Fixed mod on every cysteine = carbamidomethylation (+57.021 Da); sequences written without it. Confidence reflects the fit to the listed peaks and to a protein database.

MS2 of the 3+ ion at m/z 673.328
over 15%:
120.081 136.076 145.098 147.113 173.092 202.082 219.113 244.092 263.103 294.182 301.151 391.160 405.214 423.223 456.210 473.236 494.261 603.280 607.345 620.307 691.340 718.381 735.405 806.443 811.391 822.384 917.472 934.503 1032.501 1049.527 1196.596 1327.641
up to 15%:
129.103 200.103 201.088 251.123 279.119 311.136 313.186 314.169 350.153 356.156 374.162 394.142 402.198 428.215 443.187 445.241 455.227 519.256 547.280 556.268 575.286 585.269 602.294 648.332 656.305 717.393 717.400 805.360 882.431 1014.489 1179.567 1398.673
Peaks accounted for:
mz,ion
147.113,y1 +K
294.182,y2 +F
423.223,y3 +E
494.261,y4 +A
607.345,y5 +I
735.405,y6 +Q
806.443,y7 +A
934.503,y8 +Q
1049.527,y9 +D
1196.596,y10 +F
1327.641,y11 +M
1398.673,y12 +A
173.092,b2 +AT
473.236,b5 +SNV
620.307,b6 +F
691.340,b7 +A
822.384,b8 +M
129.103,y1-18
405.214,y3-18
717.393,y6-18
718.381,y6-17
917.472,y8-17
1032.501,y9-17
1179.567,y10-17
356.156,b4-18
455.227,b5-18
456.210,b5-17
602.294,b6-18
603.280,b6-17
805.360,b8-17
145.098,a2
445.241,a5
200.103,internal QA
201.088,internal AE
202.082,internal SN
219.113,internal FA
244.092,internal DQ
251.123,internal MF-28
263.103,internal FD
279.119,internal MF
301.151,internal SNV
313.186,internal AQI
314.169,internal IAE
350.153,internal FAM
391.160,internal FDQ
394.142,internal MFD
402.198,internal TSNV
443.187,internal DQAQ
120.081,imm F
Sequence: ATSNVFAMFDQAQIAEFK
How sure: 0.99
PTMs: none | Chemical formula: C91H136N22O28S | Calculated monoisotopic mass: 2016.9615 Da | Intensity explained: 89% | From protein: Myosin regulatory light chain sqh (LOC118274584, A0A2H1W6X1)

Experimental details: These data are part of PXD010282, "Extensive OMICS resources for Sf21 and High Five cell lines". Organisms in this study: Spodoptera frugiperda and Trichoplusia ni. Sample details: strain: High Five; material: cells; extract: tryptic peptides, high pH reversed-phase prefractionated; method: MaxQuant Andromeda peak list, HCD FTMS. The protease here was trypsin. These are deconvoluted peaks, so an ion of higher charge, the precursor included, can appear at its 1+ m/z.